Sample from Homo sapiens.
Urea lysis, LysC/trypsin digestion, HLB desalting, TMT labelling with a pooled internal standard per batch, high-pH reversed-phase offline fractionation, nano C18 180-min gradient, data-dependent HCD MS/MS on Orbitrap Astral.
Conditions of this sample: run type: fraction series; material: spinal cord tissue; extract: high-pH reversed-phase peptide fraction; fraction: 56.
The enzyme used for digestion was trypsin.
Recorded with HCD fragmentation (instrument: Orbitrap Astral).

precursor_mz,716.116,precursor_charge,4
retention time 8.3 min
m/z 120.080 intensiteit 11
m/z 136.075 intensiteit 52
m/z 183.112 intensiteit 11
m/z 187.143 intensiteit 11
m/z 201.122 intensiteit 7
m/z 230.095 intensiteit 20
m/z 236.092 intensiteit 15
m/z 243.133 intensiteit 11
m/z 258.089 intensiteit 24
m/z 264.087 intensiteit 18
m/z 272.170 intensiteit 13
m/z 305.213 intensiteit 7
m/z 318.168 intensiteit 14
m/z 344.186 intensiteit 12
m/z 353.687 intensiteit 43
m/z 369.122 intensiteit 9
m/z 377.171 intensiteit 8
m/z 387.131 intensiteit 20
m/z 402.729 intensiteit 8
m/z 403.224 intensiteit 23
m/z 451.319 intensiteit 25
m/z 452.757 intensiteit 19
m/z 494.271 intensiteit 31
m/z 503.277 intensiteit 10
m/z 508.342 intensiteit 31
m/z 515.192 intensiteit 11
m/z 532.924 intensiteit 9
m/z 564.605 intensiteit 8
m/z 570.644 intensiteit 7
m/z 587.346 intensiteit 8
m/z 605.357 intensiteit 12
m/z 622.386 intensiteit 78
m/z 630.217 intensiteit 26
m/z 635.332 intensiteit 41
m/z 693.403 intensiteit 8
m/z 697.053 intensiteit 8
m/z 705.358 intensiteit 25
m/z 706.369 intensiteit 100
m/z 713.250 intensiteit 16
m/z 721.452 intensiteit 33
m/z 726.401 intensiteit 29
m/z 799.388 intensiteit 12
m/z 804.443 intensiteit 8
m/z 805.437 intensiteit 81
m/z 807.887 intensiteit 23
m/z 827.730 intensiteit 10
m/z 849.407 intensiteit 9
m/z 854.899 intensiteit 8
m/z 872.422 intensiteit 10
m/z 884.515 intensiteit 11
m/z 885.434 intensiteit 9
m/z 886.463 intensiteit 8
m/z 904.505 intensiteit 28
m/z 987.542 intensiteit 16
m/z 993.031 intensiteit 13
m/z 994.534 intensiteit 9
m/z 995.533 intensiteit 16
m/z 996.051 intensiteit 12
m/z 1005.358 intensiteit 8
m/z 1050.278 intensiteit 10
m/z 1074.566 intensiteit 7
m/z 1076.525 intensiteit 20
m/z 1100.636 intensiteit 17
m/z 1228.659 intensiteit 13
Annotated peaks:
451.319	y1
508.342	y2
622.386	y3
721.452	y4
884.515	y5
1228.659	y9
807.887	y12²⁺
635.332	b4
706.369	b5
805.437	b6
904.505	b7
605.357	y3-NH3
987.542	b8-H2O
1100.636	b9-H2O
183.112	int(VT-H2O)
201.122	int(VT)
230.095	int(PC[Carbamidomethyl]-CO)
243.133	int(LE)
258.089	int(PC[Carbamidomethyl])
369.122	int(EPC[Carbamidomethyl]-H2O)
387.131	int(EPC[Carbamidomethyl])
515.192	int(PC[Carbamidomethyl]EGA)
630.217	int(PC[Carbamidomethyl]EGAD)
136.075	imm Y
305.213	tag ion
Candidates, best first:
1. [TMTpro]-GGSEAVVTLEPC[Carbamidomethyl]EGADTYVNGK[TMTpro] (secure)
PTMs: a TMTpro tag on the N-terminus, carbamidomethylation on C12 and a TMTpro tag on K22
Theoretical neutral mass: 2860.4410 Da
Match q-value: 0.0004
Measured neutral mass: 2860.435 Da